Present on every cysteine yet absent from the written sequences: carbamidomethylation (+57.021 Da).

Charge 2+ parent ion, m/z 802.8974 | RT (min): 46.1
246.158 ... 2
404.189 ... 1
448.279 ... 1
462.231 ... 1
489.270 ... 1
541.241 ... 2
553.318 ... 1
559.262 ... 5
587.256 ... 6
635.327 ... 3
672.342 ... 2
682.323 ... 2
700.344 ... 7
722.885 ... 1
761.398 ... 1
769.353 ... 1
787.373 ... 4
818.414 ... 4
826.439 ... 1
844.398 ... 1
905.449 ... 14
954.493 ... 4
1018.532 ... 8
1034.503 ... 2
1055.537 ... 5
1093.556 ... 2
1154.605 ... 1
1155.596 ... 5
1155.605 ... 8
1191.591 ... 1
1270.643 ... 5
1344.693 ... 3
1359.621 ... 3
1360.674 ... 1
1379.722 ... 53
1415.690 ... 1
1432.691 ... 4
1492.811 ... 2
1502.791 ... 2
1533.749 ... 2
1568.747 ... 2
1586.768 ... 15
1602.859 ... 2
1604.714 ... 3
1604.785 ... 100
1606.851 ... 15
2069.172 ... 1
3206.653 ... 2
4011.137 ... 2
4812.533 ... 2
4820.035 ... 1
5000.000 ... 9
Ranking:
- ATYNHLSGWLTDAR [99%]
Modifications: none
Chemical formula: C71H105N21O22
Bonds covered: 10 of 13
Identified fragments: 246.16 = y2, 462.23 = y4, 559.26 = a5, 587.26 = b5, 635.33 = y11^2, 682.32 = b6-18, 700.34 = b6, 761.40 = y6, 769.35 = b7-18, 787.37 = b7, 818.41 = y7, 844.40 = b8, 905.45 = y8, 1018.53 = y9, 1155.60 = y10, 1359.62 = b12, 1415.69 = y12-17, 1432.69 = y12, 1533.75 = y13, 1604.79 = precursor

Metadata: Taxon: Adineta vaga. The sample: material: whole animal soluble protein extract. Digestion enzyme: trypsin. Spectra were acquired on timsTOF Pro.